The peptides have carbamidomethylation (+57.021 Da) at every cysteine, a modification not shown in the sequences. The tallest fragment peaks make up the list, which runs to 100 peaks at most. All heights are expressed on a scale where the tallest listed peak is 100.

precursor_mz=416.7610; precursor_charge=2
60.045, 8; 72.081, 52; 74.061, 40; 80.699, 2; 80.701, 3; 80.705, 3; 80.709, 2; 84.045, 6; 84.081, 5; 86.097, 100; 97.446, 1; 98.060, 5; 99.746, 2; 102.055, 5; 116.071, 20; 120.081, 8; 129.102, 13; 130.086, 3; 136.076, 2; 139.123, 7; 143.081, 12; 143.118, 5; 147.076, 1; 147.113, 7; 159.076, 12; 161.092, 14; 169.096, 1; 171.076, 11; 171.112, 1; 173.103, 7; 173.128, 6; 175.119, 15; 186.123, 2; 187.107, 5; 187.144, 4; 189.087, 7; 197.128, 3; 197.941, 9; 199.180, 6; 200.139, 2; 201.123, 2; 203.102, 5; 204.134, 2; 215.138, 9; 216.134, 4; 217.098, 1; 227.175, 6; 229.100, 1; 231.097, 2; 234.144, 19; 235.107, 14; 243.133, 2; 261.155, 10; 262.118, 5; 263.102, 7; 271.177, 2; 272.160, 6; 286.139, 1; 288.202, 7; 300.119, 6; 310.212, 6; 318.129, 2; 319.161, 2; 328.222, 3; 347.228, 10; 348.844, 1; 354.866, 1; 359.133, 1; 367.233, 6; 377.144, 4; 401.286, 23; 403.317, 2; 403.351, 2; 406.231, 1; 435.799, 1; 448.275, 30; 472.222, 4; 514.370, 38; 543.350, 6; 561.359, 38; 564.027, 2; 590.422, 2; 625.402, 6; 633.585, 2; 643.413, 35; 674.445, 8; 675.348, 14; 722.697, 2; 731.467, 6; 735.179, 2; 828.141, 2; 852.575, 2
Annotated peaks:
m/z 60.05: immonium S
m/z 74.06: a1
m/z 84.08: immonium K-NH3
m/z 86.10: immonium L/I
m/z 129.10: y1-H2O
m/z 130.09: y1-NH3
m/z 147.11: y1
m/z 159.08: b2
m/z 216.13: y2-H2O
m/z 234.14: y2
m/z 272.16: b3
m/z 310.21: internal-IIT-H2O
m/z 328.22: internal-IIT
m/z 347.23: y3
m/z 367.23: b4-H2O
m/z 448.28: y4
m/z 543.35: y5-H2O
m/z 561.36: y5
m/z 674.45: y6
m/z 731.47: y7
Putative IDs:
1) TGIITLSK, probability 99%
PTMs: none; Molecular formula: C37H69N9O12; Calculated mass: 831.5066 Da; Mass error: +1.1 ppm; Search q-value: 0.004; Observed mass: 831.507 Da

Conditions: Derived from Schistosoma mansoni. Conditions of this sample: material: esophageal fragment of adult worm; time: adult, 45 days after mouse infection. The digest was prepared with trypsin. MS/MS acquired on Q Exactive HF.